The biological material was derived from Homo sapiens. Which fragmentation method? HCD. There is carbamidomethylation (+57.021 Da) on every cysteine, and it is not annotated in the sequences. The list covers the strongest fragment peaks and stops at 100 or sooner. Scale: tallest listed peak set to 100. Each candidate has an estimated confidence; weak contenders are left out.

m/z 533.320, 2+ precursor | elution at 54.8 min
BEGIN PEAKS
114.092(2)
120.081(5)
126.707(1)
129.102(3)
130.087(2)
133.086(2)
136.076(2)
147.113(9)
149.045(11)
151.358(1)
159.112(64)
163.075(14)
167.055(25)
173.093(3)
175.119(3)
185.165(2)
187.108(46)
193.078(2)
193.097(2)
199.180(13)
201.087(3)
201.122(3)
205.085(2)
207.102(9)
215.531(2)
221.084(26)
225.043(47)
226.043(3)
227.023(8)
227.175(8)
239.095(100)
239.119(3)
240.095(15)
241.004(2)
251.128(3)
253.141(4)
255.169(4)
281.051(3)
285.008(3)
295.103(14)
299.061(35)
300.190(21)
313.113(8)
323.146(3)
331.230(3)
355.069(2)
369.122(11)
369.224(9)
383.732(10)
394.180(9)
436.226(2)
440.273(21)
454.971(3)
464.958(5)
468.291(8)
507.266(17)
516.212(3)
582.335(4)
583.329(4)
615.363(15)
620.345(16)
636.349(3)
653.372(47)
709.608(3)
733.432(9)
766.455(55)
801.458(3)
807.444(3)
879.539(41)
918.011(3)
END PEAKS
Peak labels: y1 (147.11), y3 (331.23), y4 (468.29), y5 (582.34), y6 (653.37), y7 (766.46), y7++ (383.73), y8 (879.54), y8++ (440.27), b2 (187.11), b3 (300.19), y1-H2O (129.10), y1-NH3 (130.09), y6-NH3 (636.35), a2 (159.11), ANH internal (323.15), ANHA internal (394.18), LANH internal (436.23)
Sequence: SVILANHAIK (fairly high, 90%)
PTMs: none
Elemental formula: C48H84N14O13
Calculated mass: 1064.6342 Da
Matched intensity: 41%
Cleavages seen: 7 of 9
Precursor neutral mass: 1064.625 Da